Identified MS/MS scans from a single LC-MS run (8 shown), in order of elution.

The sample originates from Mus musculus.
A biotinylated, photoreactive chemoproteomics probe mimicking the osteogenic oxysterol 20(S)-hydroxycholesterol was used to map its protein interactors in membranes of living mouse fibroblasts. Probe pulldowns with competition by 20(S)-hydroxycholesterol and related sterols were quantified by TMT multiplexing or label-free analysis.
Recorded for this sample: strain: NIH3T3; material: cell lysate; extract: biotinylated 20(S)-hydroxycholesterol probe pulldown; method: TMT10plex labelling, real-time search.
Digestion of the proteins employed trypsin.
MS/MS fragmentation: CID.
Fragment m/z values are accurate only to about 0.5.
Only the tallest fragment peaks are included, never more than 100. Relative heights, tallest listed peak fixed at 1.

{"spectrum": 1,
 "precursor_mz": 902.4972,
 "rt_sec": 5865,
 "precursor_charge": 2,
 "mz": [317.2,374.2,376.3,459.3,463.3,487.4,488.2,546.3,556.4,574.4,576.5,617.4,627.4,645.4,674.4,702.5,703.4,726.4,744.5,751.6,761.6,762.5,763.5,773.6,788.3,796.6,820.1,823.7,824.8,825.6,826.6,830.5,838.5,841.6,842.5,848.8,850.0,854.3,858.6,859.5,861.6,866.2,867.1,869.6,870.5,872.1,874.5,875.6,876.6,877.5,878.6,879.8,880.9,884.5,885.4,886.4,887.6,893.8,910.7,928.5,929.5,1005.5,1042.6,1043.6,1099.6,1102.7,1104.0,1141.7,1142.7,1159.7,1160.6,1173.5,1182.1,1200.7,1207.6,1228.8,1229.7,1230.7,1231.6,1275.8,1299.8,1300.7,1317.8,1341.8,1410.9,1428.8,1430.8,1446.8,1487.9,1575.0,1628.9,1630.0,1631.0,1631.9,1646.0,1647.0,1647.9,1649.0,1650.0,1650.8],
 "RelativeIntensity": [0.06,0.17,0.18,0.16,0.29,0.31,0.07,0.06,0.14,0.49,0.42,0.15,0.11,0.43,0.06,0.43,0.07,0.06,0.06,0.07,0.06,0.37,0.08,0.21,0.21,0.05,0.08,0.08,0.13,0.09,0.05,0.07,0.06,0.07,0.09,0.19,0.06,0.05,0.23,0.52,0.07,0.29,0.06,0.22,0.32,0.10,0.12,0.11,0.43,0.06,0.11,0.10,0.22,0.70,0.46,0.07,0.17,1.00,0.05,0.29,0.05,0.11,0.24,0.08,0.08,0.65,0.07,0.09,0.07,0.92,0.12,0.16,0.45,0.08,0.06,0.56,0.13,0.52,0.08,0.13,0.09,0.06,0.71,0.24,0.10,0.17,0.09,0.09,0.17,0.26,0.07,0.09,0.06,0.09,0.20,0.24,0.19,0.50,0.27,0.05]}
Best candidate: [TMT6plex]-SGLSAGPENGELSK[TMT6plex]
Estimated confidence: 99%
Peaks accounted for: 317.2 (b(1)); 374.2 (b(2)); 376.3 (y(1)); 459.3 (a(3)); 463.3 (y(2)); 487.4 (b(3)); 488.2 (b(3) iso1); 546.3 (a(4)); 556.4 (b(4)-H2O); 574.4 (b(4)); 576.5 (y(3)); 617.4 (a(5)); 627.4 (b(5)-H2O); 645.4 (b(5)); 674.4 (a(6)); 702.5 (b(6)); 703.4 (b(6) iso1); 762.5 (y(5)); 763.5 (y(5) iso1); 858.6 (y(6)-H2O); 859.5 (y(6)-NH3); 876.6 (y(6)); 877.5 (y(6) iso1); 893.8 (precursor-H2O++); 928.5 (b(8)); 929.5 (b(8) iso1); 1005.5 (y(7)); 1042.6 (b(9)); 1043.6 (b(9) iso1); 1099.6 (b(10)); 1102.7 (y(8)); 1159.7 (y(9)); 1160.6 (y(9) iso1); 1200.7 (a(11)); 1228.8 (b(11)); 1229.7 (b(11) iso1); 1230.7 (y(10)); 1231.6 (y(10) iso1); 1317.8 (y(11)); 1341.8 (b(12)); 1428.8 (b(13)); 1430.8 (y(12)); 1487.9 (y(13))

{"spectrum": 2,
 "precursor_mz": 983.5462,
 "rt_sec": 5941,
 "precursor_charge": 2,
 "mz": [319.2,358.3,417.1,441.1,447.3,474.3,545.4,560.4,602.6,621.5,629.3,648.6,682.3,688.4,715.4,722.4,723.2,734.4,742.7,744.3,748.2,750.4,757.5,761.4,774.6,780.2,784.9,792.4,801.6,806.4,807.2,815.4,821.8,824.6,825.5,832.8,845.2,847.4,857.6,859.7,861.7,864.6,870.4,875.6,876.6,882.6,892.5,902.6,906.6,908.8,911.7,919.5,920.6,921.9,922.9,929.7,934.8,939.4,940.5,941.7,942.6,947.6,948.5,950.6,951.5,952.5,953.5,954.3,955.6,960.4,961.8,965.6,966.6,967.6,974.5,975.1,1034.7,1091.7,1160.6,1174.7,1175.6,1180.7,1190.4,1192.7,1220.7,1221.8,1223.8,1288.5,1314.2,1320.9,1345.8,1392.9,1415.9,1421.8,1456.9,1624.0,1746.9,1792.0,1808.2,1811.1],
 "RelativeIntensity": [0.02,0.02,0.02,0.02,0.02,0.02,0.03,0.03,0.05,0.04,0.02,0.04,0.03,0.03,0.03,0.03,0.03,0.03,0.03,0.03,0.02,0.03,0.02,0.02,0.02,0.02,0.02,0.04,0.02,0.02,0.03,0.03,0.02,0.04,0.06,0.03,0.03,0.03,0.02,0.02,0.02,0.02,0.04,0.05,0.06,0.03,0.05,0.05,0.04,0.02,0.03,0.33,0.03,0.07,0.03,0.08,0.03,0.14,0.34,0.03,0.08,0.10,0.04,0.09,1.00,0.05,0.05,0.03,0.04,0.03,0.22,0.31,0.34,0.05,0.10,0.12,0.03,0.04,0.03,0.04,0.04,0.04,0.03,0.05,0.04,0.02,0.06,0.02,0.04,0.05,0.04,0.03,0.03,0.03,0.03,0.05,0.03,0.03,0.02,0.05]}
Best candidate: [TMT6plex]-ITTTGATGGLNESTGK[TMT6plex]
Estimated confidence: 90%
Peaks accounted for: 545.4 (b(3)); 621.5 (y(4)); 750.4 (y(5)); 774.6 (b(6)); 857.6 (b(7)-H2O); 864.6 (y(6)); 875.6 (b(7)); 961.8 (a(9)); 974.5 (precursor-H2O++); 1034.7 (y(8)); 1091.7 (y(9)); 1174.7 (y(10)-H2O); 1175.6 (y(10)-H2O iso1); 1192.7 (y(10)); 1320.9 (y(12)); 1345.8 (b(12)); 1415.9 (b(13)-NH3); 1421.8 (y(13)); 1624.0 (y(15))

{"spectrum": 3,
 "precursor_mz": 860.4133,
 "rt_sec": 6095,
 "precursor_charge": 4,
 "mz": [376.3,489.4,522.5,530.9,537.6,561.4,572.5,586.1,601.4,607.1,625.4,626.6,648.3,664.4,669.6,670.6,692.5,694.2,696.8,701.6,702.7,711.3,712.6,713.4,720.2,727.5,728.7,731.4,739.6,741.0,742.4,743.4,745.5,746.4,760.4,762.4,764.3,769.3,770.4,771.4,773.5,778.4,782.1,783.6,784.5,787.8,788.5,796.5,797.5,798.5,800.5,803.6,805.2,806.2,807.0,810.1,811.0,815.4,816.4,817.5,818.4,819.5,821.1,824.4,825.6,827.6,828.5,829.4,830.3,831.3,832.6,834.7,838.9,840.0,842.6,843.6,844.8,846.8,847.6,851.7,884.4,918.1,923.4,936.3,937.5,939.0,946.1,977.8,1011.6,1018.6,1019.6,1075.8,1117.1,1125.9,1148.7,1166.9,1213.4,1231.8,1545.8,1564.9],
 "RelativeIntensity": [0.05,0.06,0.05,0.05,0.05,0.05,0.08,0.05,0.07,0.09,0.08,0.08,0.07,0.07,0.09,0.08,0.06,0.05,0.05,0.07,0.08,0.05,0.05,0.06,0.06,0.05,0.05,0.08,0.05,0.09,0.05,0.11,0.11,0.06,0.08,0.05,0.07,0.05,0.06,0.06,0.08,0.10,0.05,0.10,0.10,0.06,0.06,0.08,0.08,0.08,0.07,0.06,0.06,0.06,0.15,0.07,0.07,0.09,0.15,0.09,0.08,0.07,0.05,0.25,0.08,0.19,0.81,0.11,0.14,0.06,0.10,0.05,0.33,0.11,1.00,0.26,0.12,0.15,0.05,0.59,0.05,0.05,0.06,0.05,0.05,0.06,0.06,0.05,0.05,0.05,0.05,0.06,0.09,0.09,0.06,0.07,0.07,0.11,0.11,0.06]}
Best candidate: [TMT6plex]-ELAEATDTQTDGTGADTSDASSVSLDVRPGSR
Estimated confidence: 90%
Peaks accounted for: 572.5 (y(5)); 731.4 (b(12)++); 743.4 (b(5)); 816.4 (a(6)); 827.6 (y(25)+++); 939.0 (y(19)++); 1117.1 (y(23)-H2O++); 1125.9 (y(23)++); 1231.8 (y(25)-H2O++); 1545.8 (b(13)-NH3)

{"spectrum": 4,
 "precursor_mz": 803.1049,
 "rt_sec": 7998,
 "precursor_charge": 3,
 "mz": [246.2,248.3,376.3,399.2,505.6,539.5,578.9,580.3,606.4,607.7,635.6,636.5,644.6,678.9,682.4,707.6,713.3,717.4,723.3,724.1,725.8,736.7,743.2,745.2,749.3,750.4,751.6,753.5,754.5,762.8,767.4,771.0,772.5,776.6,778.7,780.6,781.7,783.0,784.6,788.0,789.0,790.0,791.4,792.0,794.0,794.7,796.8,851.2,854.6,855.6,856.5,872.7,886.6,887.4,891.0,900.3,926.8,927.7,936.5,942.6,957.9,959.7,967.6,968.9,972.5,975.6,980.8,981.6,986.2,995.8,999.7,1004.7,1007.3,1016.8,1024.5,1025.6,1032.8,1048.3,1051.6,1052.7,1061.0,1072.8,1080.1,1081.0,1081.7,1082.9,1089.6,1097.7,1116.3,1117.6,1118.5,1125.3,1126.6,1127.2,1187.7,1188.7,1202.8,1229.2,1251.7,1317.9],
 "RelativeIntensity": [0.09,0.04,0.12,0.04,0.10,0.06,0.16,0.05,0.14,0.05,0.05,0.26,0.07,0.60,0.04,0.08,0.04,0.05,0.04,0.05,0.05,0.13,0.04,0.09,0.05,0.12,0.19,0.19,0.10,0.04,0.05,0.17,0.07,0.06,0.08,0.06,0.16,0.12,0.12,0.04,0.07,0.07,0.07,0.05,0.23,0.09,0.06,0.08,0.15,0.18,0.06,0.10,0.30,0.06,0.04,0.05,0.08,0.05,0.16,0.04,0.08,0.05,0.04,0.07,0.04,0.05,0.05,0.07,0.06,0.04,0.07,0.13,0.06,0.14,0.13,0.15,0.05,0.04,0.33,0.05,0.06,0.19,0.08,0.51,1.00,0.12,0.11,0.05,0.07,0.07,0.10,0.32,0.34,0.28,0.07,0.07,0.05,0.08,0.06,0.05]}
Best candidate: [TMT6plex]-GIFC[Carbamidomethyl]NDDSIK[TMT6plex]YPYK[TMT6plex]
Estimated confidence: 99%
Peaks accounted for: 376.3 (y(1)); 539.5 (y(2)); 578.9 (y(5)++); 636.5 (y(3)); 678.9 (y(7)++); 736.7 (y(8)++); 794.0 (y(9)++); 851.2 (y(10)++); 886.6 (b(11)++); 936.5 (b(6)); 1004.7 (y(12)++); 1016.8 (b(13)++); 1051.6 (b(7)); 1052.7 (b(7) iso1); 1251.7 (b(9))

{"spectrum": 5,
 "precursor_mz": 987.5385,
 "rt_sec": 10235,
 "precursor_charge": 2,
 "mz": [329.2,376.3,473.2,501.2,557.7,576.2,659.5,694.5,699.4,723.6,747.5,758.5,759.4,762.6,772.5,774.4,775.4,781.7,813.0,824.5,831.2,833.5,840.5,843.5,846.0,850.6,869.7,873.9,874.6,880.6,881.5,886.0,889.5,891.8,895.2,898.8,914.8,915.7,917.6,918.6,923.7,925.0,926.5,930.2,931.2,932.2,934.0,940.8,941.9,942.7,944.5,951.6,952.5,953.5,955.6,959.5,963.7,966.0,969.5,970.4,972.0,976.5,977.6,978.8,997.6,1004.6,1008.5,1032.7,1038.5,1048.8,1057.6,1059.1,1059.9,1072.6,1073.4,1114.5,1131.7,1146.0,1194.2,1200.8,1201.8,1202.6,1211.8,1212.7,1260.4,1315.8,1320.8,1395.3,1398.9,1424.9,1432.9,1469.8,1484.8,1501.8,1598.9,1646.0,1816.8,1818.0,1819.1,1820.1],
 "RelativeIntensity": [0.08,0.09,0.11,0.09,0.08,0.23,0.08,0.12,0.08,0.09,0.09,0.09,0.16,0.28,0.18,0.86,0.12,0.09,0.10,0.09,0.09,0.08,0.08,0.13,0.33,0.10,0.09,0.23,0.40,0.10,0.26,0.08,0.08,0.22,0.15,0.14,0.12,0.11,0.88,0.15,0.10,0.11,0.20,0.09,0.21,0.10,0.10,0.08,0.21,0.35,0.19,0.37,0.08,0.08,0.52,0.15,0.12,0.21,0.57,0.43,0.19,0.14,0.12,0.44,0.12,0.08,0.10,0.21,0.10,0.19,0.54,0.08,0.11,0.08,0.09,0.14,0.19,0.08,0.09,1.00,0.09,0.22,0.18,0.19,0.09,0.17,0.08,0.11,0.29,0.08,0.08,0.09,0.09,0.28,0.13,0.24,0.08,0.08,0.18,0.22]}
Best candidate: [TMT6plex]-VC[Carbamidomethyl]SPVAVDGLC[Carbamidomethyl]LLSVR
Estimated confidence: 99%
Peaks accounted for: 329.2 (b(1)); 576.2 (b(3)); 747.5 (y(6)); 772.5 (b(5)); 843.5 (b(6)); 917.6 (y(8)); 918.6 (y(8) iso1); 942.7 (b(7)); 978.8 (precursor-H2O++); 1032.7 (y(9)); 1057.6 (b(8)); 1114.5 (b(9)); 1131.7 (y(10)); 1202.6 (y(11)); 1398.9 (y(13)); 1646.0 (y(15))

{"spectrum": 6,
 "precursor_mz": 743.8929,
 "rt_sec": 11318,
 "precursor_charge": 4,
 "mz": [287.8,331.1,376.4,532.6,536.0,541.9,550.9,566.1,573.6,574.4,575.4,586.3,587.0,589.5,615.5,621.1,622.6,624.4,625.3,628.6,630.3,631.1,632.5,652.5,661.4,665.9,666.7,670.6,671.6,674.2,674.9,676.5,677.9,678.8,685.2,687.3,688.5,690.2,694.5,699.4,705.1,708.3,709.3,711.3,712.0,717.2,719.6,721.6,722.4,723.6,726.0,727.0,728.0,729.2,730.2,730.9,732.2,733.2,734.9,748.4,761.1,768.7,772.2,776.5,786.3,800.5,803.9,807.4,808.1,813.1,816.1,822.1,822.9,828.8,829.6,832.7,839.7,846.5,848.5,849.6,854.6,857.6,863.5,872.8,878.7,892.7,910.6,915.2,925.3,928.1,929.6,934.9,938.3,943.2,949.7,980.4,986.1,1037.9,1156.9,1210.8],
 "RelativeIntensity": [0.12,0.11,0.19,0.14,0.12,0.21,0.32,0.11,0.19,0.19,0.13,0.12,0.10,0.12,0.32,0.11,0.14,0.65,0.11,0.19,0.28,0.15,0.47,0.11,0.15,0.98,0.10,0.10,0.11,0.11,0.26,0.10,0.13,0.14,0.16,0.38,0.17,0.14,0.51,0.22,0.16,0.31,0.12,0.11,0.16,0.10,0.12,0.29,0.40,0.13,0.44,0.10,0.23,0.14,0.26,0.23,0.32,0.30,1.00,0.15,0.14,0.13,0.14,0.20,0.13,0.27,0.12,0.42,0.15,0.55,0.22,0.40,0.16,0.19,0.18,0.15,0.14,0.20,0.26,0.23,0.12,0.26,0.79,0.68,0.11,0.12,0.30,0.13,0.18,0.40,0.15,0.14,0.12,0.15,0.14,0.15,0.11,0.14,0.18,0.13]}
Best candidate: [TMT6plex]-AM[Oxidation]ALPSSGEGLAFFTFPNIDSPTK[TMT6plex]
Estimated confidence: 99%
Peaks accounted for: 376.4 (y(1)); 550.9 (y(8)++); 624.4 (y(9)++); 632.5 (b(4)); 661.4 (y(4)); 665.9 (b(12)++); 776.5 (y(5)); 813.1 (b(14)++); 822.1 (y(12)++); 857.6 (y(13)++); 863.5 (b(15)++); 928.1 (b(16)-H2O++)

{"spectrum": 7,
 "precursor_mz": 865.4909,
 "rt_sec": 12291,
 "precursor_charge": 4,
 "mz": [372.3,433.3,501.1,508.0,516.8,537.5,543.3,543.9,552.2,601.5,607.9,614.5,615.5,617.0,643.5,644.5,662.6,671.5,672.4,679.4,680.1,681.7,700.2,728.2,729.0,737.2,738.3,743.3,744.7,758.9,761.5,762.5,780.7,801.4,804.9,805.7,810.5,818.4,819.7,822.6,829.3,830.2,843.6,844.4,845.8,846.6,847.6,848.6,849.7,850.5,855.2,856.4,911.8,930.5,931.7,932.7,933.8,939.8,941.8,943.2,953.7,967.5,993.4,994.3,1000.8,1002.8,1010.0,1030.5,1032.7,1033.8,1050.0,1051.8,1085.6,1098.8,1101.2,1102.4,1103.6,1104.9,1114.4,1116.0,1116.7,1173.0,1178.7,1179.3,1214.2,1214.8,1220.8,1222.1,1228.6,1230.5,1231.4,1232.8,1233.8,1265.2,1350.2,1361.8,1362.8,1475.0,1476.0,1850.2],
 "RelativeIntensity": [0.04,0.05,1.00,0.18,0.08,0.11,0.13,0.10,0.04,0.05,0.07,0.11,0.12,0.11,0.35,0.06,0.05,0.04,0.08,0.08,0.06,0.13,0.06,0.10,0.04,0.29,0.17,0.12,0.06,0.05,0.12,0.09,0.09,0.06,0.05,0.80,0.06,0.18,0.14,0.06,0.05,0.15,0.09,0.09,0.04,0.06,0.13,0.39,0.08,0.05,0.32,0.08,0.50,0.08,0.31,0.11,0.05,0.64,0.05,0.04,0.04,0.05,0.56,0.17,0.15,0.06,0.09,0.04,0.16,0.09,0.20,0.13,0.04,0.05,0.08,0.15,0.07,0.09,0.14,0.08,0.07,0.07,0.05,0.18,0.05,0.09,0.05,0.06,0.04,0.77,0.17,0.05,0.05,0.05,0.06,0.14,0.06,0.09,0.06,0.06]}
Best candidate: [TMT6plex]-AAELFGLTAEEIYLVHDELDK[TMT6plex]PLGK[TMT6plex]
Estimated confidence: 99%
Peaks accounted for: 372.3 (b(2)); 433.3 (y(2)); 501.1 (y(5)++); 614.5 (b(4)); 617.0 (b(10)++); 643.5 (y(4)); 644.5 (y(4) iso1); 681.7 (b(11)++); 737.2 (y(9)++); 743.3 (y(15)+++); 761.5 (b(5)); 805.7 (y(10)++); 818.4 (b(6)); 819.7 (b(13)++); 843.6 (y(18)+++); 855.2 (y(11)++); 911.8 (y(12)++); 931.7 (b(7)); 932.7 (b(7) iso1); 939.8 (b(21)+++); 993.4 (y(13)++); 1000.8 (y(5)); 1010.0 (b(23)+++); 1032.7 (b(8)); 1033.8 (b(8) iso1); 1050.0 (y(14)++); 1051.8 (b(17)++); 1085.6 (b(9)-H2O); 1098.8 (y(6)-NH3); 1103.6 (b(9)); 1114.4 (y(15)++); 1178.7 (y(16)++); 1214.2 (y(17)++); 1230.5 (b(20)++); 1232.8 (b(10)); 1361.8 (b(11)); 1362.8 (b(11) iso1); 1475.0 (b(12)); 1476.0 (b(12) iso1); 1850.2 (b(15))

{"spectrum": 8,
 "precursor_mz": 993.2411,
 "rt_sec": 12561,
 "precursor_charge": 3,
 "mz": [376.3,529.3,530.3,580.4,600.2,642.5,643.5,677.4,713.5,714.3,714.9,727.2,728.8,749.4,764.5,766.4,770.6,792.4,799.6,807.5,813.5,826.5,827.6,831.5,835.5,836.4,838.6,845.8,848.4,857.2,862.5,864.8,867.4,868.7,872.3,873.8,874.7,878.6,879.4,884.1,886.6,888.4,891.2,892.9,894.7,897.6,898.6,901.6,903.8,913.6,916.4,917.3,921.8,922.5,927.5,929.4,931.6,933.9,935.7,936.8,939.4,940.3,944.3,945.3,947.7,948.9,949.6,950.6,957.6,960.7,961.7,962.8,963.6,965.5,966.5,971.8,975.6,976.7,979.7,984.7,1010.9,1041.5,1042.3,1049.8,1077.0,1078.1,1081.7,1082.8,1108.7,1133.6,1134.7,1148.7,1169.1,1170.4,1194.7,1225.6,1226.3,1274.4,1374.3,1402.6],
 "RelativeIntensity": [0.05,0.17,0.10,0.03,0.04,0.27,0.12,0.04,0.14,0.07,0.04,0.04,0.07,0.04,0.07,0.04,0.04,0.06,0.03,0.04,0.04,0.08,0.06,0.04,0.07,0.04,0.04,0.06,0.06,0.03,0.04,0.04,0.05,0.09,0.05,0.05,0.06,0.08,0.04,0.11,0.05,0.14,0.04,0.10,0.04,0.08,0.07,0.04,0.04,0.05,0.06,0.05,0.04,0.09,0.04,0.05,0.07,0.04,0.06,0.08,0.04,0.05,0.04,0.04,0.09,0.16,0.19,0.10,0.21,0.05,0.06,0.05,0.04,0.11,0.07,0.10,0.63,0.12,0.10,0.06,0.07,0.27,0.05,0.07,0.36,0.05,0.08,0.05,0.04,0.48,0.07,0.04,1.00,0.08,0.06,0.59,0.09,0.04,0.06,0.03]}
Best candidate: [TMT6plex]-K[TMT6plex]ALDLGTFTGYSALALALALPEAGR
Estimated confidence: 99%
Peaks accounted for: 529.3 (y(5)); 642.5 (y(6)); 643.5 (y(6) iso1); 713.5 (y(7)); 826.5 (y(8)); 827.6 (y(8) iso1); 868.7 (b(4)-H2O); 886.6 (b(4)); 892.9 (b(13)++); 897.6 (y(9)); 948.9 (b(14)++); 961.7 (y(19)++); 975.6 (b(15)-H2O++); 1041.5 (b(16)++); 1077.0 (b(17)++); 1081.7 (y(11)); 1082.8 (y(11) iso1); 1133.6 (b(18)++); 1169.1 (b(19)++); 1194.7 (y(12)); 1225.6 (b(20)++)